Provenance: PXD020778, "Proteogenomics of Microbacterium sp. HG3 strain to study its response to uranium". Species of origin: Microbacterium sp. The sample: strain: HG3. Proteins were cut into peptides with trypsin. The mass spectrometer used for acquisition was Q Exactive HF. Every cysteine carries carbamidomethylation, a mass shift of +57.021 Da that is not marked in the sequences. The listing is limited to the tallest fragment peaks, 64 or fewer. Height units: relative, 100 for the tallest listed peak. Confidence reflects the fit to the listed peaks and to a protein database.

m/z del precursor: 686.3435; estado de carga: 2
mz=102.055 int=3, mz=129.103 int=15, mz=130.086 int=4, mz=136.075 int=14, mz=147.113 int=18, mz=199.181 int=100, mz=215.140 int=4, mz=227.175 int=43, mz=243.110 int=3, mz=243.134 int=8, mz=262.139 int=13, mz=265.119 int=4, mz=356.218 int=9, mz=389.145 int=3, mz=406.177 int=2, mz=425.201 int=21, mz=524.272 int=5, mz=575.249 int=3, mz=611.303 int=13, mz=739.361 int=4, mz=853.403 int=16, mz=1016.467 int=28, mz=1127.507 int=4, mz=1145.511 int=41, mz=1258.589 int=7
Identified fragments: 147.11 y1, 262.14 y2, 425.20 y3, 524.27 y4, 611.30 y5, 739.36 y6, 853.40 y7, 1016.47 y8, 1145.51 y9, 1258.59 y10, 227.18 b2, 356.22 b3, 129.10 y1-H2O, 130.09 y1-NH3, 1127.51 y9-H2O, 199.18 a2, 215.14 internal LE-CO, 243.11 internal NQ, 243.13 internal LE, 102.06 immonium E, 136.08 immonium Y
Candidate peptides:
1. LLEYNQSVYDK (prob. 99%)
Modified residues: none
Molecular formula: C62H94N14O21
Precursor error: +0.5 ppm
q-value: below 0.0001